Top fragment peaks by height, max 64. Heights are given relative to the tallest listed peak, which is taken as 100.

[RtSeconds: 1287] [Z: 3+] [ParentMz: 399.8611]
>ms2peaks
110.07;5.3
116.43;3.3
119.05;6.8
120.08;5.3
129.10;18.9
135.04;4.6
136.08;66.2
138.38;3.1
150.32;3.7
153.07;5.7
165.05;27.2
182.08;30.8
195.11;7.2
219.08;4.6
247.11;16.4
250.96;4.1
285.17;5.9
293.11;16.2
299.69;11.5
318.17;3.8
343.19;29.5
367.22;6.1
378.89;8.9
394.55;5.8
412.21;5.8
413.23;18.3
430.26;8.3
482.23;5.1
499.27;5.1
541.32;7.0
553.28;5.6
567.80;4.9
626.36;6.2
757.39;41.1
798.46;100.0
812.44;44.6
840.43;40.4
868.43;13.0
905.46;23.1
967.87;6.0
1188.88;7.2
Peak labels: 182.08 -> y1; 285.17 -> b2; 413.23 -> b3; 541.32 -> b4; 757.39 -> b6; 293.11 -> y2-NH3; 136.08 -> Y immonium
Top candidate: RQQKTDMQY, secure
PTMs: none | Elemental formula: C49H80N16O17S | Monoisotopic mass: 1196.5608 Da | Precursor error: +0.6 ppm | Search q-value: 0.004 | Protein match: DnaJ homolog subfamily B member 14 (DNAJB14, Q8TBM8) | Organism: Homo sapiens | Order taken from the database: R1-Q2, T5-D6, M7-Q8

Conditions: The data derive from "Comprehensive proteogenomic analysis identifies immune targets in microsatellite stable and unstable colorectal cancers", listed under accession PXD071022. This one is from Homo sapiens. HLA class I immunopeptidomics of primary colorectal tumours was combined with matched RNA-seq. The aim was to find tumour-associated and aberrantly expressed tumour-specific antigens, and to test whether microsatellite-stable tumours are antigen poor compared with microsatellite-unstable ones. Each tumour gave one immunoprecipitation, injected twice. Experimental condition: material: primary tumor tissue (colon); clinical group: colorectal adenocarcinoma; extract: HLA class I peptides (W6/32 immunoprecipitation). Digestion: none; peptides measured without protease treatment. The instrument in this experiment was Orbitrap Ascend.